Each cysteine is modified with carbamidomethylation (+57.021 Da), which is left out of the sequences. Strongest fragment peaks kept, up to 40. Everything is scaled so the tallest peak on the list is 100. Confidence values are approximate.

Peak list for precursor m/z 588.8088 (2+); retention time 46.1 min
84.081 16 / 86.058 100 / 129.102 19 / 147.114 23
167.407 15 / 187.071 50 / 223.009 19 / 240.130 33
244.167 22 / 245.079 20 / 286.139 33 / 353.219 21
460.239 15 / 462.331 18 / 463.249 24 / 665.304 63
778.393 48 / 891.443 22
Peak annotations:
665.304 y7+
187.071 b2+
778.393 y8+
286.139 b3+
463.249 y5+
147.114 y1+
129.102 y1-H2O+
84.081 Imm-K-NH3
Best hit: EGVIISDAGSTK - confident
Modified residues: none | Precursor error: -0.3 ppm | Share of listed intensity explained: 49% | Cleavages seen: 6 of 11 | Source protein: Prephenate dehydrogenase (tyrA, A0A0H2ZN90) | Taxon: Streptococcus pneumoniae | Measured neutral mass: 1175.603 Da

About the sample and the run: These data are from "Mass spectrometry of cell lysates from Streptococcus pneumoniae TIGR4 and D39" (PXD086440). Species listed for the study: Streptococcus pneumoniae TIGR4 and Streptococcus pneumoniae D39. The sample: strain: D39; genotype: wild type; material: cell lysate; extract: size-exclusion fractions 4-5, >10 kDa, SDS-PAGE band. The proteins had been digested by trypsin. Instrument for these spectra: Q Exactive HF.